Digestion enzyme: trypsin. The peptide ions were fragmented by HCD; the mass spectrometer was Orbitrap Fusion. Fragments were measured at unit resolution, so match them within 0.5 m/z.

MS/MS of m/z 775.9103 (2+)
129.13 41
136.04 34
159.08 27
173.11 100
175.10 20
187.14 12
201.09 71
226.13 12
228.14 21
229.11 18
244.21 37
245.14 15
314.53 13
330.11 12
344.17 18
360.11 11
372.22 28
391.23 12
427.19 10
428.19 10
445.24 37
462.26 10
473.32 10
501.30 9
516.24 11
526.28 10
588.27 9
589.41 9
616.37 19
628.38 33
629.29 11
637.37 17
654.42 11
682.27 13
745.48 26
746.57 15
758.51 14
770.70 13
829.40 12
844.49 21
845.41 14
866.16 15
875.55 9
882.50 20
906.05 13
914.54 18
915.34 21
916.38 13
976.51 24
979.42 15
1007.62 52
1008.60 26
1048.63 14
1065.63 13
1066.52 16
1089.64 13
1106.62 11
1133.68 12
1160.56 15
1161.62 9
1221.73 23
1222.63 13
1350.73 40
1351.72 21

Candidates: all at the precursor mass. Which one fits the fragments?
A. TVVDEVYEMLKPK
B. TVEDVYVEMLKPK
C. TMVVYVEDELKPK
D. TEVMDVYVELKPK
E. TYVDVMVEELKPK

Choice B (TVEDVYVEMLKPK). Match counts for b and y ions: 9 for A, 14 for B, 4 for C, 6 for D and 4 for E.

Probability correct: 99%
Ions assigned:
- y1-H2O, 129.13
- Y immonium, 136.04
- a2, 173.11
- b2, 201.09
- y2-H2O, 226.13
- y2, 244.21
- b3, 330.11
- y3, 372.22
- b4-H2O, 427.19
- b4, 445.24
- a5, 516.24
- b5-H2O, 526.28
- y5, 616.37
- b11^2, 654.42
- y6, 745.48
- y6 iso1, 746.57
- y7, 844.49
- y7 iso1, 845.41
- y8, 1007.62
- y8 iso1, 1008.60
- b9, 1066.52
- y9-NH3, 1089.64
- y9, 1106.62
- y10, 1221.73
- y10 iso1, 1222.63
- y11, 1350.73
- y11 iso1, 1351.72